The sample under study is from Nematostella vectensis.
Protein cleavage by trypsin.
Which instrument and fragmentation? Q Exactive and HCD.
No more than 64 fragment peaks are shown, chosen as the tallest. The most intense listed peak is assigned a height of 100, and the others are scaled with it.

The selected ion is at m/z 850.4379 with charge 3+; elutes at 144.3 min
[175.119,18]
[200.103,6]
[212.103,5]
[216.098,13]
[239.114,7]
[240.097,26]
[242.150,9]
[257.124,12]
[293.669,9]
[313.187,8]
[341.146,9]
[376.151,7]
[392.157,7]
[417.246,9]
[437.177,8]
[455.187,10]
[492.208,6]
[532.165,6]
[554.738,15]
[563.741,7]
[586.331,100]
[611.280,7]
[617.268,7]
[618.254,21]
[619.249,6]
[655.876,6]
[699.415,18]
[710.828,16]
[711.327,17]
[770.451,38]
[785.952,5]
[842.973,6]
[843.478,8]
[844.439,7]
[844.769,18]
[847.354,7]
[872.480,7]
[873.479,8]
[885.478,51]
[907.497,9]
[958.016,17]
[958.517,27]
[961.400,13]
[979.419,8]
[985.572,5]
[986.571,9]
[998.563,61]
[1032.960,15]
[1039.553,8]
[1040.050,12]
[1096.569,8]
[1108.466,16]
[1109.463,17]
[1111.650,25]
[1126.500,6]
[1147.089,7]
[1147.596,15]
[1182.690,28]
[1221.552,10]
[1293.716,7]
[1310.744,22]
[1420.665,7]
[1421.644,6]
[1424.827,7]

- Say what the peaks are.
  586.331	y5
998.563	y9
885.478	y8
770.451	y7
1182.690	y11
958.517	y17^2 M+1
240.097	b2-17
1111.650	y10
1310.744	y12
618.254	b5-17
699.415	y6
175.119	y1
844.769	precursor-17^3
958.016	y17^2
1109.463	b9-17
1108.466	b9-18
1147.596	y20^2 M+1
216.098	int(TN)
961.400	b8-18
257.124	b2
1040.050	y18^2 M+1
1221.552	b10-18
455.187	b4-17
242.150	int(IQ)
341.146	b3-17
907.497	y16^2
293.669	y5^2
843.478	y15^2 M+1
1039.553	y18^2
979.419	b8
313.187	int(IQA)
1096.569	y19^2
1147.089	y20^2
239.114	b2-18
844.439	precursor-18^3
847.354	b7-18
1293.716	y12-17
1420.665	b12-18
617.268	b5-18
200.103	int(QA)
842.973	y15^2
1421.644	b12-17
655.876	y12^2
492.208	int(TENF)
785.952	y14^2

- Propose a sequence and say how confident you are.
  QQTNYTENFIQAILDAIPAKDR - 0.99

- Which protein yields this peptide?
  phosphoglucomutase (alpha-D-glucose-1,6-bisphosphate-dependent) (NEMVEDRAFT_v1g235307, A7SDH5), residues 30 to 51.

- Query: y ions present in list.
  y1, y5, y6, y7, y8, y9, y10, y11, y12, y14, y15, y16, y17, y18, y19 and y20.

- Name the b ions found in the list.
  b2 and b8.

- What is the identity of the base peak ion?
  m/z 586.331 = y5; the last 5 residues (PAKDR), charge 1+.